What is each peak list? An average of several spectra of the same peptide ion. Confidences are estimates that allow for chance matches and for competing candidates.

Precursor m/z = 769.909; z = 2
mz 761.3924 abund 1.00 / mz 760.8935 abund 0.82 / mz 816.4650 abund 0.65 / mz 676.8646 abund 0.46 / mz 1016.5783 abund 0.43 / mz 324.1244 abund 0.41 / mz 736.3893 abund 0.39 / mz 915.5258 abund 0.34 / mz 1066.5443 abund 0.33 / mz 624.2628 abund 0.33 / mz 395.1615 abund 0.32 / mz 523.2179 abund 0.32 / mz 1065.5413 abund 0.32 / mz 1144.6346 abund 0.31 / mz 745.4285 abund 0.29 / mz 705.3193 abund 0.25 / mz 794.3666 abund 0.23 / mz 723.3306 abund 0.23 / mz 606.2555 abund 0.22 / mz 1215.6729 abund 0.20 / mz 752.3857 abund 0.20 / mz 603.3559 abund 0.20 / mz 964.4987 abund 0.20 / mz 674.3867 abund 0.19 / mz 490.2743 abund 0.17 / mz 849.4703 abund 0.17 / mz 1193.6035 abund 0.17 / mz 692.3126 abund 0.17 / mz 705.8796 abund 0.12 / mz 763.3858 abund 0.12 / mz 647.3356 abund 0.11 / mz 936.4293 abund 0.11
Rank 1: EGHAQTVAAALAMLR, probability 98%
Mods: none
Explained intensity: 76%
Order not shown by the fragments: E1-G2, A12-R15
Interpreted peaks:
490.2743 → y4
603.3559 → y5
674.3867 → y6
745.4285 → y7
816.4650 → y8
915.5258 → y9
1016.5783 → y10
1144.6346 → y11
1215.6729 → y12
676.8646 → y13++
324.1244 → b3
395.1615 → b4
523.2179 → b5
624.2628 → b6
723.3306 → b7
794.3666 → b8
936.4293 → b10
606.2555 → b6-H2O
705.3193 → b7-H2O
760.8935 → parent-H2O++
761.3924 → parent-NH3++

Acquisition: The sample was obtained from Zea mays. Fragmented using CID.